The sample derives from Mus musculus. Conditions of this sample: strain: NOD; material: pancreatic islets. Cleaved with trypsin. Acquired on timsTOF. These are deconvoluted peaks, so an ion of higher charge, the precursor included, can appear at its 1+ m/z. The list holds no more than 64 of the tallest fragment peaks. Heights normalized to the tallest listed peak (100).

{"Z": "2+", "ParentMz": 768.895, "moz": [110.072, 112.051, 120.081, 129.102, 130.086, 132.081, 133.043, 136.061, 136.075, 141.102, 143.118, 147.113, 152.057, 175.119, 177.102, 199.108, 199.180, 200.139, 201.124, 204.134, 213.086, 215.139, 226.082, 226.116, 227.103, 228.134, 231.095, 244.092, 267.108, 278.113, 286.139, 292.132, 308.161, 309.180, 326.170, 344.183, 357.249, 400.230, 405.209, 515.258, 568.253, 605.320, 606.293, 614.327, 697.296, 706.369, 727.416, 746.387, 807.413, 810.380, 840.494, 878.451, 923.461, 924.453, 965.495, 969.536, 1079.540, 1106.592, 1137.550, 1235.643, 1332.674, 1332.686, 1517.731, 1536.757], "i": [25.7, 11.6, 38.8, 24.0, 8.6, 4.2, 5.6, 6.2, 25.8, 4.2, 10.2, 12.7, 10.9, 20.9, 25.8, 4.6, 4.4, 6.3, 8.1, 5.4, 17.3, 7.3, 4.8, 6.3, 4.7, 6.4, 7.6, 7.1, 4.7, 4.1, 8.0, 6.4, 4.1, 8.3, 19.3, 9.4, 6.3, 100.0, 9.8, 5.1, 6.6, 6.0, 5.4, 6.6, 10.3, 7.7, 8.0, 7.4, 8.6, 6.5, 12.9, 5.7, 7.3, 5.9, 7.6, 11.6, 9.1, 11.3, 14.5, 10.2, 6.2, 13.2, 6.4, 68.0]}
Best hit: (+57.02)-FPEHELIVDPQR
Confidence: 80%
Precursor neutral mass: 1535.775 Da
Ion assignments:
110.072 → H immonium
120.081 → F immonium
175.119 → y1
177.102 → a1
199.108 → internal-PE-CO
213.086 → internal-DP
227.103 → internal-PE
267.108 → internal-EH
400.230 → y3
515.258 → y4
568.253 → b4
606.293 → internal-PEHEL
614.327 → y5
697.296 → b5
727.416 → y6
810.380 → b6
840.494 → y7
923.461 → b7
969.536 → y8
1106.592 → y9
1137.550 → b9
1235.643 → y10
1332.686 → y11